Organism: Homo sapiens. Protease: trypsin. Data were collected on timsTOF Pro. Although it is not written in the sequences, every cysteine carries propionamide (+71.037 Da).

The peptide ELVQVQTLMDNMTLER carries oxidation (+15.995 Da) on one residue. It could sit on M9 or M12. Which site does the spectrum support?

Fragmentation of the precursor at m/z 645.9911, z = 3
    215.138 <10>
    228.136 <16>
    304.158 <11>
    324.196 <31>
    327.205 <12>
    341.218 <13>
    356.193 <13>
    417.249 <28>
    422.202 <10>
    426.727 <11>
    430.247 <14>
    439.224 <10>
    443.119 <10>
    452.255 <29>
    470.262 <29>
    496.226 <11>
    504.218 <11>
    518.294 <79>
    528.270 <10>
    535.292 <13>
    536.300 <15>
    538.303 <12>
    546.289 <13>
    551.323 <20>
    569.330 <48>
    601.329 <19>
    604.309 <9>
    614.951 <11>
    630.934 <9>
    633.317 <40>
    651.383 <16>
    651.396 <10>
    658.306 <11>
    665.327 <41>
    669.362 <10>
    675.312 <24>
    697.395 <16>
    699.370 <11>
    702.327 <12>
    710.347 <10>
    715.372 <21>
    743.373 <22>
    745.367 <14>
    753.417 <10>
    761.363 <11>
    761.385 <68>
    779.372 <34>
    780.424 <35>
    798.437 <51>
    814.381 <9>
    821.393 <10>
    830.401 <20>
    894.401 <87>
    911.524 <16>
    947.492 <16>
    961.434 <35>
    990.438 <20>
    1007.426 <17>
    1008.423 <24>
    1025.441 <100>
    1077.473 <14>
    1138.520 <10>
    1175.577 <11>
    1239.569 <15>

y5 at 665.327, y6 at 779.372 and y7 at 894.401 will fit M12 but will not fit M9. It sits on M12: ELVQVQTLMDNM[+15.9949]TLER.

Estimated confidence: 99%
Identified fragments:
y2: 304.158
y3: 417.249
y4: 518.294
y5: 665.327
y6: 779.372
y7: 894.401
y8: 1025.441
y9: 1138.520
y10: 1239.569
b4: 470.262
b5: 569.330
b6: 697.395
b7: 798.437
b8: 911.524
y5-CH4SO: 601.329
y6-CH4SO: 715.372
y6-H2O: 761.363
y7-CH4SO: 830.401
y8-H2O: 1007.426
y8-NH3: 1008.423
y8-H2O(2+): 504.218
y10-CH4SO: 1175.577
y11-H2O(2+): 675.312
b3-H2O: 324.196
b4-H2O: 452.255
b5-H2O: 551.323
b7-H2O: 780.424
a2: 215.138
int(VQ): 228.136
int(VQV): 327.205
int(LVQ): 341.218
int(QVQ): 356.193